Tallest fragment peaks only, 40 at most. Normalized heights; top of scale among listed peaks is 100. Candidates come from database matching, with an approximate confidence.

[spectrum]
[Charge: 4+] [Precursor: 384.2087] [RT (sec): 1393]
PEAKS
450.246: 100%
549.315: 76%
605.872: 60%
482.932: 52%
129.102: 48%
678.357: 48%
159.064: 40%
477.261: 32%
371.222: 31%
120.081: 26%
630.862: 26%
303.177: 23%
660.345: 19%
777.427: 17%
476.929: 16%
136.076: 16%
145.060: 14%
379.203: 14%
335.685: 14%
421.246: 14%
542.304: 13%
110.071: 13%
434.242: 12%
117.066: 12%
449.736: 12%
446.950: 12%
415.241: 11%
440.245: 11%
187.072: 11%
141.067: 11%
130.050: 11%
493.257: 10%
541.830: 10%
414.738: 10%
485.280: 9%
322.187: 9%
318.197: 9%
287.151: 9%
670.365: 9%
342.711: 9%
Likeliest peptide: SGEARKQVEVFRQ, almost certain, 99%
Modifications: none
Monoisotopic mass: 1532.8059 Da
Mass error: -0.2 ppm
Intensity explained: 52%
Protein: Proteasome activator complex subunit 2 (PSME2, Q9UL46)
Residues: 10-22
Neutral mass: 1532.806 Da
Order not shown by the fragments: A4-Q7, R12-Q13
Matched peaks: 450.246 [y3]; 549.315 [y4]; 482.932 [y12^3]; 678.357 [y5]; 120.081 [F immonium]; 630.862 [y10^2]; 303.177 [y2]; 660.345 [y5-H2O]; 777.427 [y6]; 145.060 [b2]; 379.203 [b7^2]; 117.066 [a2]; 187.072 [GE internal]; 130.050 [y1-NH3]; 493.257 [b9^2]; 485.280 [EARK internal]

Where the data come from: Organisms in this study: Escherichia coli and Homo sapiens. Experimental condition: strain: A549; material: cells. No protease was used to prepare these peptides. Acquired on Orbitrap Exploris 480 with HCD.